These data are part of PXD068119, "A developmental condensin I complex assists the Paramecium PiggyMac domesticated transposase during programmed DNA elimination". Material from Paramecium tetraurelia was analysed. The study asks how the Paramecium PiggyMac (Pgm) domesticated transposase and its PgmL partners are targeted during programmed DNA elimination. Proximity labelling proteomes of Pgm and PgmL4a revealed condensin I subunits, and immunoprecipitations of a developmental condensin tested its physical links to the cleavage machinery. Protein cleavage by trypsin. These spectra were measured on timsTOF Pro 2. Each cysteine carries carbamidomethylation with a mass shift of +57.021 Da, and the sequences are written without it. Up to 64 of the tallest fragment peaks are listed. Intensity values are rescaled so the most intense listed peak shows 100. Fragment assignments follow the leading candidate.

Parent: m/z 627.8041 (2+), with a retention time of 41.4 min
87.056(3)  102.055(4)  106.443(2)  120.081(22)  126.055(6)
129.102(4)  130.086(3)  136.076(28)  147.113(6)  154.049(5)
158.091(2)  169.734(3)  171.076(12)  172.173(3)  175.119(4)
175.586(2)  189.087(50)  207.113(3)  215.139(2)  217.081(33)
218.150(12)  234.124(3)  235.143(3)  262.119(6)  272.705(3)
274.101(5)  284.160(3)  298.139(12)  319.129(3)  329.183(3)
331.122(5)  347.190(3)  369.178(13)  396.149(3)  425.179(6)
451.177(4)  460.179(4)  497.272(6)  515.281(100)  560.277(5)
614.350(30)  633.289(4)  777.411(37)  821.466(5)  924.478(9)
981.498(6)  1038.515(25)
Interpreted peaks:
m/z 147.11: y1
m/z 218.15: y2
m/z 347.19: y3
m/z 515.28: y5
m/z 614.35: y6
m/z 777.41: y7
m/z 924.48: y8
m/z 981.50: y9
m/z 1038.52: y10
m/z 217.08: b2
m/z 274.10: b3
m/z 331.12: b4
m/z 129.10: y1-H2O
m/z 130.09: y1-NH3
m/z 329.18: y3-H2O
m/z 497.27: y5-H2O
m/z 460.18: b5-H2O
m/z 189.09: a2
m/z 262.12: int. GGF
m/z 298.14: int. PAE
m/z 369.18: int. PAEA
m/z 425.18: int. GGFY
m/z 102.06: imm. E
m/z 120.08: imm. F
m/z 136.08: imm. Y
Top candidate: SEGGFYVPAEAK - very strong, 99%
Modifications: none
Chemical formula: C57H83N13O19
Explained intensity: 84%
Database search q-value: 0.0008
Precursor neutral mass: 1253.594 Da
Residues whose order the peaks leave open: S1-E2, P8-A9